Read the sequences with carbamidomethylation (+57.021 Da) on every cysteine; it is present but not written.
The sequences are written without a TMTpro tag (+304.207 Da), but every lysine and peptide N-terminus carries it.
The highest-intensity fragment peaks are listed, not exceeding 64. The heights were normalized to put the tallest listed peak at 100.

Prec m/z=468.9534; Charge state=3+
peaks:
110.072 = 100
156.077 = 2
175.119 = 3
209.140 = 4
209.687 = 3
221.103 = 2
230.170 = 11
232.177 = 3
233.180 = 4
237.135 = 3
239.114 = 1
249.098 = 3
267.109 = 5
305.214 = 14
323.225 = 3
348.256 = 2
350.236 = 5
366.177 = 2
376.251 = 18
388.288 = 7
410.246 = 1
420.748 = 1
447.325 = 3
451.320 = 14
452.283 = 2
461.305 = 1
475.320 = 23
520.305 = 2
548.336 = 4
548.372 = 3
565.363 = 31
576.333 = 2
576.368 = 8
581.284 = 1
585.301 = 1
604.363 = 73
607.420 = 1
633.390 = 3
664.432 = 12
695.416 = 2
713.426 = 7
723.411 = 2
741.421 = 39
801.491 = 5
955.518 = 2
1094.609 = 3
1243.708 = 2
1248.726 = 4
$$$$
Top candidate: AVEHVNK
ID confidence: near certain, 99%
Explained intensity: 84% | Protein: phosphopyruvate hydratase (LOC103066218, A0A9F5MZE3)
Labelled peaks: immonium H at 110.072; int. HV-CO at 209.140; int. HV at 237.135; int. EH-CO at 239.114; int. EH-H2O at 249.098; int. EH at 267.109; whole tag at 305.214; a1 at 348.256; int. VEH at 366.177; b1 at 376.251; b5++ at 420.748; a2 at 447.325; y1 at 451.320; b2 at 475.320; y2-NH3 at 548.336; y2 at 565.363; a3 at 576.368; b3 at 604.363; y3 at 664.432; a4 at 713.426; b4-H2O at 723.411; b4 at 741.421; y4 at 801.491

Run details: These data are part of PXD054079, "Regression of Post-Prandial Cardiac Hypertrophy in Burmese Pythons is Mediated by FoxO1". Organism: Python bivittatus. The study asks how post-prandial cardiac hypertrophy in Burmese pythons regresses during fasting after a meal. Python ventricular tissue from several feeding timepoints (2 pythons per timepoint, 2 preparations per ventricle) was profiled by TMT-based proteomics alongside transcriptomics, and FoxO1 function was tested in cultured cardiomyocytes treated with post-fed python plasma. Peptides were generated by digestion with trypsin. What were the spectra measured on? Q Exactive HF-X. Charge deconvolution was applied to those fragments whose charge was readable.